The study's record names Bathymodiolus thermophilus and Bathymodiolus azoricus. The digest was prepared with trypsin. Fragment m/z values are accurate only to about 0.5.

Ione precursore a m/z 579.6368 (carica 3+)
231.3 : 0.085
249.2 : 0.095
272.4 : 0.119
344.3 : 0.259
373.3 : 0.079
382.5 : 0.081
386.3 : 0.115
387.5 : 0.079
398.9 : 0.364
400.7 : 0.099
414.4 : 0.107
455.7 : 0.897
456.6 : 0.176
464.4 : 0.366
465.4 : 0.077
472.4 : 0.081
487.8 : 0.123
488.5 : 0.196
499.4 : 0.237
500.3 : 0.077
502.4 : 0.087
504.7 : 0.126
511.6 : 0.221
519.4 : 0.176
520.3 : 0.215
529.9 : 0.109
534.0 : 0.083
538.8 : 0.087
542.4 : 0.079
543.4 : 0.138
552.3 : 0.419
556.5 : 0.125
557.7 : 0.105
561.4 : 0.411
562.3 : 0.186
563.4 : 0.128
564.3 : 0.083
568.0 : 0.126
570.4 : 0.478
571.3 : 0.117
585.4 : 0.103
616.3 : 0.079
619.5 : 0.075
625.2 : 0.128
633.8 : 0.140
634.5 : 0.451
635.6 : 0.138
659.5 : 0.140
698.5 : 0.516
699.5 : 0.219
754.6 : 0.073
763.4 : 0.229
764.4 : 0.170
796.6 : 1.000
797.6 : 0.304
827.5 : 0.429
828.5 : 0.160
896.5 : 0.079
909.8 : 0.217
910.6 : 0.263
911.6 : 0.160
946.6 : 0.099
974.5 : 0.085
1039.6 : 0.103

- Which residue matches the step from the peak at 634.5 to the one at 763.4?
  A difference of 128.9 is observed; it matches glutamate (E), residue mass 129.0.

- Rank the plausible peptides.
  {"DKVELLEFEDGTTLK": "almost certain"}

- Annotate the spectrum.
  y3-NH3: 344.3
y7-H2O++: 373.3
y7++: 382.5
b7++: 414.4
y8++: 455.7
b4: 472.4
b8++: 487.8
y5-NH3: 502.4
y5: 519.4
y9++: 520.3
b9-H2O++: 543.4
b9++: 552.3
b5: 585.4
y6-H2O: 616.3
y6: 634.5
y6 M+1: 635.6
b6: 698.5
b6 M+1: 699.5
y7: 763.4
b7: 827.5
b7 M+1: 828.5
y8: 910.6
y8 M+1: 911.6
y9: 1039.6

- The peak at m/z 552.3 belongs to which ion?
  m/z 552.3 represents b9++, namely the first 9 residues (DKVELLEFE), charge 2+.

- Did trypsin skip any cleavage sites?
  Missed after K2; count 1.